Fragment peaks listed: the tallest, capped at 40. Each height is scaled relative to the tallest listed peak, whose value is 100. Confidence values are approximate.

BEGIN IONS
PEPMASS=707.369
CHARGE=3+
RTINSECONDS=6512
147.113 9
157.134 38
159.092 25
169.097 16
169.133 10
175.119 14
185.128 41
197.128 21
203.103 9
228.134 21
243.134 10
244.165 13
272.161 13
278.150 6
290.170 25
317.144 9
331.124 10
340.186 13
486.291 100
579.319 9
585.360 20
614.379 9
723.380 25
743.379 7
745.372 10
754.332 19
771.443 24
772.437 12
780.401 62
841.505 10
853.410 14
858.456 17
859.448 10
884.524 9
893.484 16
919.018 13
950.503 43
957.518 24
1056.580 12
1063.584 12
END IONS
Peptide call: TTNLALEYSDQLWVPVE[+14.0157]K
Confidence: very likely
Calculated mass: 2119.0837 Da | Matched intensity: 61% | Protein: 2,3-bisphosphoglycerate-dependent phosphoglycerate mutase (gpmA, P59161) | Protein positions: 64-81 | Neutral mass: 2119.085 Da | Residues whose order the peaks leave open: L4-Q11, P15-V16
Fragment annotation:
| m/z | ion |
|---|---|
| 486.291 | y4 |
| 950.503 | y16-H2O²⁺ |
| 185.128 | int LA |
| 157.134 | int LA-CO |
| 159.092 | Imm-W |
| 290.170 | y2 |
| 771.443 | y6 |
| 197.128 | int VP |
| 228.134 | int NL |
| 585.360 | y5 |
| 893.484 | y15-H2O²⁺ |
| 272.161 | y2-H2O |
| 340.186 | int PVE[+14.0157] |
| 169.133 | int VP-CO |
| 331.124 | int SDQ |
| 243.134 | int LE |
| 745.372 | y12-NH3²⁺ |
| 147.113 | y1 |
| 203.103 | b2 |
| 317.144 | b3 |
| 884.524 | y7 |

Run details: Organism(s): Streptococcus mutans serotype C. Protease for the digest: trypsin. Spectra were acquired on Q Exactive HF.